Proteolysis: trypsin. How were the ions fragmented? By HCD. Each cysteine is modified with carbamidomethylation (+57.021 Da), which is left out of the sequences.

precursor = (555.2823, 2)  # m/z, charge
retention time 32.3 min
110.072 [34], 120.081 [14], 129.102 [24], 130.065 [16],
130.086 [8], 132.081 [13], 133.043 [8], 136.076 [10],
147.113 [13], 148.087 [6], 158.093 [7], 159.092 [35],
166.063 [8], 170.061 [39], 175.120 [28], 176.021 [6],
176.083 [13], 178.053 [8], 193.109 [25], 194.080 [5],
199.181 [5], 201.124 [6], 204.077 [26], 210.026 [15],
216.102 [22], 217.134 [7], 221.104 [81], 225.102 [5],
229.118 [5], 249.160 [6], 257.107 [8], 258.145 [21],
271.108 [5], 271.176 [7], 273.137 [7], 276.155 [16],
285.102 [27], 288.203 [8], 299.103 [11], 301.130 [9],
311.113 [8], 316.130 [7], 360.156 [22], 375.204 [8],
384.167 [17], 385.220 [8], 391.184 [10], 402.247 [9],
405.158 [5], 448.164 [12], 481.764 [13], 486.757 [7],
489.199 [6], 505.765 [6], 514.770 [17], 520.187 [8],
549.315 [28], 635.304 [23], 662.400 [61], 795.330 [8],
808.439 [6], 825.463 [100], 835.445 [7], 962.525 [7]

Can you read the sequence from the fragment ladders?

Converting the precursor at m/z 555.2823 (2+) to neutral mass gives 1108.550 Da.

y fragments, read from the C-terminus, starting with one water and one proton (19.018):
y1 175.120: +156.102 = R
y2 288.203: +113.083 = L/I
y3 402.247: +114.044 = N
y4 549.315: +147.068 = F
y5 662.400: +113.085 = L/I
y6 825.463: +163.063 = Y
y7 962.525: +137.062 = H
What remains between the final y ion and the whole peptide (MH+)? 147.03 = M(+15.99)

With a proton (1.007) as the starting point, the b ladder from the N-terminus reads:
b2 285.102: +284.095 = a mass that would fit H + M(+15.99)
b3 448.164: +163.062 = Y

Sequence matched: M[Oxidation]HYLFNLR (theoretical mass 1108.549 Da). The mass differences alone cannot distinguish L from I.

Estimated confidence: 99%
Peak labels:
y1: 175.120
y2: 288.203
y3: 402.247
y4: 549.315
y5: 662.400
y6: 825.463
y7: 962.525
y7++: 481.764
b2: 285.102
b3: 448.164
y1-NH3: 158.093
y2-NH3: 271.176
y3-NH3: 385.220
y6-NH3: 808.439
b2-CH4SO: 221.104
b3-CH4SO: 384.167
a2: 257.107
internal LFN: 375.204
imm(H): 110.072
imm(F): 120.081
imm(Y): 136.076